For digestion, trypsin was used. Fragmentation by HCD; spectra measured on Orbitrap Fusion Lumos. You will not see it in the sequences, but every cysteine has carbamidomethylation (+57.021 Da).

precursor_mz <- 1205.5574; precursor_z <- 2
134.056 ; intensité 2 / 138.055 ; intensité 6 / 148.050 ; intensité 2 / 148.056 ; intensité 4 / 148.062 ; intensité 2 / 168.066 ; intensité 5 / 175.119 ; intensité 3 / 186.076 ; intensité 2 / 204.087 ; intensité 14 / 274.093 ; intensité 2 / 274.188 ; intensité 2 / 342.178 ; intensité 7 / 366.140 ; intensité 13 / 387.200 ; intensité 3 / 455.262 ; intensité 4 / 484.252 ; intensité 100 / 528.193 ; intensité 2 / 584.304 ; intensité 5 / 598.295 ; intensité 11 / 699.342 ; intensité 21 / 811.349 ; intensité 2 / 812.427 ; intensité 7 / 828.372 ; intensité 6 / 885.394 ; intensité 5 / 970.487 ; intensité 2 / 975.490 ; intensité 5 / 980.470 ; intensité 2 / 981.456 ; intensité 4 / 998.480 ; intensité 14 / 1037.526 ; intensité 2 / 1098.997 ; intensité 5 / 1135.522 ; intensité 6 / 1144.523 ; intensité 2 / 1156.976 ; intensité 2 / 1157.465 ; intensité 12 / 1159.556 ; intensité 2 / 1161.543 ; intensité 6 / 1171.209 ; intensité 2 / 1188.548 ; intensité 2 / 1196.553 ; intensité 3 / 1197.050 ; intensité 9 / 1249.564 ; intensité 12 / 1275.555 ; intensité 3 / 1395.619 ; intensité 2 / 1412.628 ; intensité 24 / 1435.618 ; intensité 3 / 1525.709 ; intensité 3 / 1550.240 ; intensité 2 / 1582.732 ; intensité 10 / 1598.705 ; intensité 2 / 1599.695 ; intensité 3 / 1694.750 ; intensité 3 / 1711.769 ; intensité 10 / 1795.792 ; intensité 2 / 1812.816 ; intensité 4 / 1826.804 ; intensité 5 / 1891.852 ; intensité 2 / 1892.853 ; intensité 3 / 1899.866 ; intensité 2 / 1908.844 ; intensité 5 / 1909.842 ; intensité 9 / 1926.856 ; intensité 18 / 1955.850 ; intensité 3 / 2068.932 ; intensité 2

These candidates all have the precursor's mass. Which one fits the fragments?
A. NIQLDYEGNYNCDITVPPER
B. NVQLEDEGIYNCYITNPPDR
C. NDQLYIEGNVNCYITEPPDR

Answer: B

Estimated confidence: confident, 99%
Fragment ions:
mz,ion
175.12,y1
342.18,b3
387.20,y3
455.26,b4
484.25,y4
584.30,b5
598.30,y5
811.35,b7-NH3
812.43,y7
828.37,b7
885.39,b8
970.49,a9
975.49,y8
980.47,b9-H2O
981.46,b9-NH3
998.48,b9
1099.00,y18 2+
1135.52,y9
1144.52,b10-NH3
1161.54,b10
1196.55,prec-H2O 2+
1197.05,prec-NH3 2+
1249.56,y10
1412.63,y11
1435.62,b12
1525.71,y12
1582.73,y13
1694.75,b14-NH3
1711.77,b14
1795.79,b15-NH3
1812.82,b15
1826.80,y15
1908.84,b16-H2O
1909.84,b16-NH3
1926.86,b16
1955.85,y16
2068.93,y17